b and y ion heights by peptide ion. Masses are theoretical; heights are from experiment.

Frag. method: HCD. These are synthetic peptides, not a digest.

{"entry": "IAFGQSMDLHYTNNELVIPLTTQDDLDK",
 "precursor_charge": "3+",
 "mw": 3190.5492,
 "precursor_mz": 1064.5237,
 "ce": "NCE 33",
 "mz_array": [147.113, 185.128, 332.197, 573.288, 861.383, 935.432, 1046.526, 1100.519, 1145.568, 1258.652],
 "intensity_array": [151, 98, 140, 144, 216, 206, 150, 155, 1000, 284],
 "annotation": ["y1", "b2", "b3", "y10(2+)", "b15(2+)", "y8", "y18(2+)", "b10", "y10", "y11"]}

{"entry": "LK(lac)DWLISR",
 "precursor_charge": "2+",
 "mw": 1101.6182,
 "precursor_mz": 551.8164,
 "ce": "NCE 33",
 "mz_array": [175.119, 262.151, 314.207, 375.235, 429.234, 488.319, 495.274, 615.314, 674.398, 728.398, 789.425, 989.541],
 "intensity_array": [178, 143, 160, 143, 122, 163, 42, 38, 413, 15, 1000, 295],
 "annotation": ["y1", "y2", "b2", "y3", "b3", "y4", "y7(2+)", "b4", "y5", "b5", "y6", "y7"]}

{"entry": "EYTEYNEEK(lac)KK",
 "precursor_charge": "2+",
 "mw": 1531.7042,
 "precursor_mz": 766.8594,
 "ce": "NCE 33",
 "mz_array": [147.113, 275.208, 293.113, 394.161, 475.324, 505.761, 604.366, 620.806, 702.338, 733.409, 847.452, 1010.515, 1139.558, 1240.606],
 "intensity_array": [524, 203, 294, 202, 313, 178, 250, 365, 278, 248, 684, 1000, 415, 863],
 "annotation": ["y1", "y2", "b2", "b3", "y3", "y7(2+)", "y4", "y9(2+)", "y10(2+)", "y5", "y6", "y7", "y8", "y9"]}

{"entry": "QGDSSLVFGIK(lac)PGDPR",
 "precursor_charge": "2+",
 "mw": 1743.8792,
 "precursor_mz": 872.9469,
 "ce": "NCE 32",
 "mz_array": [175.119, 186.087, 272.172, 301.114, 387.199, 388.146, 475.178, 541.273, 579.319, 588.262, 651.340, 687.331, 741.389, 834.399, 854.473, 891.421, 911.495, 1004.505, 1058.563, 1157.631, 1204.621, 1270.715, 1357.747, 1444.779, 1473.722],
 "intensity_array": [97, 30, 1000, 32, 18, 12, 12, 183, 4, 26, 24, 31, 107, 13, 59, 6, 114, 10, 106, 45, 25, 28, 18, 15, 3],
 "annotation": ["y1", "b2", "y2", "b3", "y3", "b4", "b5", "y5", "y10(2+)", "b6", "b12(2+)", "b7", "y6", "b8", "y7", "b9", "y8", "b10", "y9", "y10", "b11", "y11", "y12", "y13", "b14"]}

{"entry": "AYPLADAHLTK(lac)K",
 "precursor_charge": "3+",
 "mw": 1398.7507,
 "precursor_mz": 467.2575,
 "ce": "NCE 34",
 "mz_array": [147.113, 235.108, 347.229, 349.713, 385.232, 442.745, 448.277, 478.264, 534.806, 561.361, 583.332, 698.420, 769.457, 884.484, 955.521, 1068.605],
 "intensity_array": [734, 247, 585, 405, 541, 349, 798, 955, 853, 957, 470, 425, 448, 626, 1000, 358],
 "annotation": ["y1", "b2", "y2", "y5(2+)", "y6(2+)", "y7(2+)", "y3", "y8(2+)", "y9(2+)", "y4", "y10(2+)", "y5", "y6", "y7", "y8", "y9"]}

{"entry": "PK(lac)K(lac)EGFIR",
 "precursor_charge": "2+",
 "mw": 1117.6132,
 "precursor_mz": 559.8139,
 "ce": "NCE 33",
 "mz_array": [175.119, 288.203, 298.176, 311.171, 416.216, 435.271, 492.293, 498.292, 511.287, 621.336, 627.335, 684.356, 821.452, 831.425, 1021.568],
 "intensity_array": [571, 51, 351, 19, 16, 33, 262, 144, 98, 410, 58, 32, 1000, 58, 692],
 "annotation": ["y1", "y2", "b2", "y5(2+)", "b6(2+)", "y3", "y4", "b3", "y7(2+)", "y5", "b4", "b5", "y6", "b6", "y7"]}

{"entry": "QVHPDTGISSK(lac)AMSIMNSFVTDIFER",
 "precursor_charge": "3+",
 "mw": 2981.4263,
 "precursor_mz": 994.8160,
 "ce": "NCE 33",
 "mz_array": [175.119, 226.119, 304.162, 365.193, 451.230, 564.314, 577.273, 611.807, 647.325, 679.341, 712.846, 735.342, 848.426, 935.445, 935.458, 1022.490, 1024.495, 1222.606, 1293.643, 1624.800],
 "intensity_array": [805, 105, 278, 890, 822, 1000, 77, 117, 186, 272, 123, 186, 479, 334, 334, 747, 194, 299, 352, 86],
 "annotation": ["y1", "y3(2+)", "y2", "b3", "y3", "y4", "b5", "b11(2+)", "b12(2+)", "y5", "b13(2+)", "b7", "b8", "b17(2+)", "b9", "b10", "y17(2+)", "b11", "b12", "b15"]}

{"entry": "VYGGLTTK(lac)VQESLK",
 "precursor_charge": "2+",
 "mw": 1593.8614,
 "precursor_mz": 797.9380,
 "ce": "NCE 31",
 "mz_array": [147.113, 260.197, 263.139, 320.160, 347.229, 377.182, 452.261, 476.271, 490.266, 502.785, 553.309, 591.314, 604.330, 666.872, 703.398, 748.404, 892.477, 903.515, 991.546, 1004.562, 1105.610, 1218.694, 1275.715, 1332.737, 1495.800],
 "intensity_array": [347, 124, 544, 140, 423, 296, 48, 302, 66, 116, 175, 62, 599, 9, 583, 31, 77, 425, 24, 575, 1000, 131, 130, 756, 28],
 "annotation": ["y1", "y2", "b2", "b3", "y3", "b4", "y7(2+)", "y4", "b5", "y8(2+)", "y9(2+)", "b6", "y5", "y12(2+)", "y6", "y13(2+)", "b8", "y7", "b9", "y8", "y9", "y10", "y11", "y12", "y13"]}

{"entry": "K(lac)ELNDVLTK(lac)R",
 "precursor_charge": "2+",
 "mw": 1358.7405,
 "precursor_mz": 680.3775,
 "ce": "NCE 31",
 "mz_array": [175.119, 330.166, 375.235, 386.198, 443.250, 476.283, 589.367, 672.320, 688.435, 803.462, 917.505, 1030.589, 1159.632],
 "intensity_array": [825, 625, 25, 67, 260, 303, 607, 117, 351, 85, 597, 1000, 219],
 "annotation": ["y1", "b2", "y2", "b6(2+)", "b3", "y3", "y4", "b5", "y5", "y6", "y7", "y8", "y9"]}

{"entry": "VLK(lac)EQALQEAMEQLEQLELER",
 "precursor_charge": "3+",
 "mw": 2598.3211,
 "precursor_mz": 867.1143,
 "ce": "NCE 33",
 "mz_array": [175.119, 213.160, 304.162, 371.211, 413.276, 417.246, 427.753, 491.782, 542.318, 546.288, 556.303, 591.822, 659.372, 670.377, 741.414, 787.431, 854.498, 916.473, 982.557, 1029.557, 1111.599, 1157.616, 1182.636, 1286.659, 1417.699, 1488.736, 1617.779],
 "intensity_array": [346, 56, 213, 25, 254, 411, 104, 81, 98, 358, 278, 64, 361, 113, 455, 490, 307, 1000, 166, 614, 145, 379, 172, 458, 278, 95, 52],
 "annotation": ["y1", "b2", "y2", "b6(2+)", "b3", "y3", "b7(2+)", "b8(2+)", "b4", "y4", "b9(2+)", "b10(2+)", "y5", "b5", "b6", "y6", "b7", "y7", "b8", "y8", "b9", "y9", "b10", "y10", "y11", "y12", "y13"]}